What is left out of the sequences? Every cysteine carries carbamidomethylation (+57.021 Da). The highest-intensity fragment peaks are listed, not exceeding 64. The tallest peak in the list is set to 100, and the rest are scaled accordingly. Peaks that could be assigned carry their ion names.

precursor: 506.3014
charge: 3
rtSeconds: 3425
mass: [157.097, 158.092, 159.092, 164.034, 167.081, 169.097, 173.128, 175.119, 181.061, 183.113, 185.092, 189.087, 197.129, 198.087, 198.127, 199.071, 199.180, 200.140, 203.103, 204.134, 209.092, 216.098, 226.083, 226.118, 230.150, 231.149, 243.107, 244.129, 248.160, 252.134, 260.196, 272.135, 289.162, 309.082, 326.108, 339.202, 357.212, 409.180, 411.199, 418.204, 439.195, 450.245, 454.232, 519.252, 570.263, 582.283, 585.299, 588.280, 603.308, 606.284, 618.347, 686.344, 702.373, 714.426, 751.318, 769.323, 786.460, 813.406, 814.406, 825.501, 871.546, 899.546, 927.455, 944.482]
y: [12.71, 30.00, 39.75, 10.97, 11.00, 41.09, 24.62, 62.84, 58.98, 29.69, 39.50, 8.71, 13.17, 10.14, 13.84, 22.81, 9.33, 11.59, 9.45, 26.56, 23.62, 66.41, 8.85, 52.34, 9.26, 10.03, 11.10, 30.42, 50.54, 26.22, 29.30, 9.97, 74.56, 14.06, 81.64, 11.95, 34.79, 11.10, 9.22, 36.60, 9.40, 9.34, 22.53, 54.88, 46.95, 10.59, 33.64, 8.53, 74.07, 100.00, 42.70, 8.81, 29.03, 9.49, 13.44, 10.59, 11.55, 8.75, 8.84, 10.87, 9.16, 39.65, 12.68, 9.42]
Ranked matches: none found
Precursor neutral mass: 1515.882 Da

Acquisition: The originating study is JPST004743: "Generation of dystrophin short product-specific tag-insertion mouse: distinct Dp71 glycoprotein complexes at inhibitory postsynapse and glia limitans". Sample: Mus musculus. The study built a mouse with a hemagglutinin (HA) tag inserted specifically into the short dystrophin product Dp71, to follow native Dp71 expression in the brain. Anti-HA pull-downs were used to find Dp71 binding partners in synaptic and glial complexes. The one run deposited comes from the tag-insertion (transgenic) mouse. The enzyme used for digestion was trypsin. Instrument: Q Exactive, HCD.